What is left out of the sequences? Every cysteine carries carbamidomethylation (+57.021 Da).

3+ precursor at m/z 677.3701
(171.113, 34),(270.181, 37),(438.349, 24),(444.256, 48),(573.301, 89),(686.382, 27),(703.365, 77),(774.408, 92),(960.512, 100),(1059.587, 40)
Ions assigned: y6 at 703.37, y7 +A at 774.41, y9 +SV at 960.51, y10 +V at 1059.59, b2 +AV at 171.11, b3 +V at 270.18
Interpretation: AVVIAEAPGYVSVASEIQAR, probability 90%
PTMs: none | Chemical formula: C90H148N24O29 | Calculated monoisotopic mass: 2029.0844 Da | Matched intensity: 67% | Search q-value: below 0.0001

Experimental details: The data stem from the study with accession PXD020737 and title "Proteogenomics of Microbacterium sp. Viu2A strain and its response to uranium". Material from Microbacterium sp. was analysed. The sample: strain: Viu2A. The peptides result from digestion with trypsin. Acquisition instrument: Q Exactive HF.